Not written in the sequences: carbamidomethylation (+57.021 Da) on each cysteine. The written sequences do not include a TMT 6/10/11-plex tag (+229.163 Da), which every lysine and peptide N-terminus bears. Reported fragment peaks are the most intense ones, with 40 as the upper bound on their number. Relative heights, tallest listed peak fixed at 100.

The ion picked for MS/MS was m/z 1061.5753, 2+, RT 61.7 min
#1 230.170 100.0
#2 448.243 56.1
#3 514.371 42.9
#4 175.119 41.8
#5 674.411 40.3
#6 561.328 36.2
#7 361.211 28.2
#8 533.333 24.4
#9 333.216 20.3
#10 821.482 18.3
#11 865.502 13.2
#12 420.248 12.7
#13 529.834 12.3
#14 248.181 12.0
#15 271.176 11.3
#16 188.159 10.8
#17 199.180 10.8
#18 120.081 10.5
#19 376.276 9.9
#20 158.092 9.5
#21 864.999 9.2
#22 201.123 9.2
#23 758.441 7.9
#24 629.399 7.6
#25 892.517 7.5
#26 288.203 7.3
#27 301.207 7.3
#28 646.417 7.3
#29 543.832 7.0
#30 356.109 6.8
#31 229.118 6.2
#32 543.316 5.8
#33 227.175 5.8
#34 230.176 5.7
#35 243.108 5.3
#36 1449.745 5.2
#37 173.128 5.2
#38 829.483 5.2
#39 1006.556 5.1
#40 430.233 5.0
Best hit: MSLLFANQTEEDILLR - 99%
Molecular formula: C91[13C]4H157N22[15N]O29S
Monoisotopic mass: 2121.1343 Da
Error: +0.8 ppm
Share of listed intensity explained: 84%
Backbone bonds with an ion: 12 of 15
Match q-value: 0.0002
Source protein: NADH-cytochrome b5 reductase 2 (Cyb5r2, Q6AY12)
Residues: 179-194
Neutral mass: 2121.136 Da
Order not shown by the fragments: Q8-E10
Peak labels:
imm. F 120.08
y1-NH3 158.09
int. SL-CO 173.13
y1 175.12
int. LL-CO 199.18
int. SL 201.12
int. LL 227.18
int. DI 229.12
intact tag 230.17
int. NQ 243.11
y2-NH3 271.18
y2 288.20
a1 333.22
b1 361.21
a2 420.25
b2-H2O 430.23
b2 448.24
y4 514.37
a3 533.33
b3-H2O 543.32
b3 561.33
y5 629.40
a4 646.42
b4 674.41
y6 758.44
b5 821.48
b6 892.52
b7 1006.56

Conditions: The sample is from Rattus norvegicus. Conditions of this sample: material: whole brain. The proteins underwent trypsin digestion. The mass spectrometer used was Orbitrap Fusion, with HCD as the fragmentation method.